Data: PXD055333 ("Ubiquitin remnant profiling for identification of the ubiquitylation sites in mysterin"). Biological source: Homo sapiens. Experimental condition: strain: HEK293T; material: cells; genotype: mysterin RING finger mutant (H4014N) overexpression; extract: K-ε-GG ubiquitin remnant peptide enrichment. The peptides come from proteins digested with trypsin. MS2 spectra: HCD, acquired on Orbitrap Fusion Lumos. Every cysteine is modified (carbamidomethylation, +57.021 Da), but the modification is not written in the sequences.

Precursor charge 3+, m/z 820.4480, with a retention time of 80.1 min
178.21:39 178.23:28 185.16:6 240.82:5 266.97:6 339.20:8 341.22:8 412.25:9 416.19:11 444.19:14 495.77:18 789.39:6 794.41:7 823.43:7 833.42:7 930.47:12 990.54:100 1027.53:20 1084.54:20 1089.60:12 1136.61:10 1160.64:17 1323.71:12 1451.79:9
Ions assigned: y5 (794.41), y7 (990.54), y7++ (495.77), y8 (1089.60), y9 (1160.64), y10 (1323.71), y11 (1451.79), b3 (341.22), b4 (412.25), y15-H2O++ (930.47), a2 (185.16), int PIQ (339.20)
First choice: VLQALGSEPIQYAVPVVK[GG]YDR (0.90)
Molecular formula: C112H179N29O33
Calculated monoisotopic mass: 2458.3220 Da
Error: +0.1 ppm
Bonds covered: 8 of 20
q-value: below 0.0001
Source protein: Unconventional myosin-Ic (MYO1C, O00159)
Taxon: Homo sapiens
Observed mass: 2458.322 Da